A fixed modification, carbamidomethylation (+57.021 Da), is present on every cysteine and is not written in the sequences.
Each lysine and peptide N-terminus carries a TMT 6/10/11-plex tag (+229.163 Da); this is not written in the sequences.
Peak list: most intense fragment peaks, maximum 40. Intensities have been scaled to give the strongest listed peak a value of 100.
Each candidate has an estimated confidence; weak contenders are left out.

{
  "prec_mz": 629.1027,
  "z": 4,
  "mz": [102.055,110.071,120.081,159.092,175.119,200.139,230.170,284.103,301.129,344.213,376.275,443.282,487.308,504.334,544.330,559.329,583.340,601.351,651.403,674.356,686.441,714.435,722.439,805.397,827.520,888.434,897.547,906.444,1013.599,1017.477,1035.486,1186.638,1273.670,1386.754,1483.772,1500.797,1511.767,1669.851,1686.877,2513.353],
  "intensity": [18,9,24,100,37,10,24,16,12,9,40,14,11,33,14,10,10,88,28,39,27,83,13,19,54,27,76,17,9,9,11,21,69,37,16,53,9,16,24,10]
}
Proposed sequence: NVTGILWNLSSSDHLKDR, 0.99
Modifications: only the fixed ones | Bonds covered: 12 of 17 | Protein match: Plakophilin-3 (PKP3, Q9Y446) | Position in protein: 422-439 | Organism: Homo sapiens | Measured neutral mass: 2512.382 Da
Matched peaks: immonium H (110.071); immonium W (159.092); y1 (175.119); cleaved tag (230.170); int. WN (301.129); b1 (344.213); b2 (443.282); b3 (544.330); b4-18 (583.340); b4 (601.351); a5 (686.441); b5 (714.435); b6 (827.520); y5 (897.547); b7 (1013.599); y8 (1186.638); y9 (1273.670); y10 (1386.754); y11-17 (1483.772); y11 (1500.797); y12-17 (1669.851); y12 (1686.877)

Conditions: organism=Homo sapiens. Experimental condition: material: esophageal biopsy; multiplexed: Barrett's esophagus, paired adjacent normal and non-Barrett's control biopsies. The sample was digested using trypsin. The data come from Q Exactive HF-X. Fragment m/z values are singly charged equivalents where a charge could be assigned, and as recorded otherwise.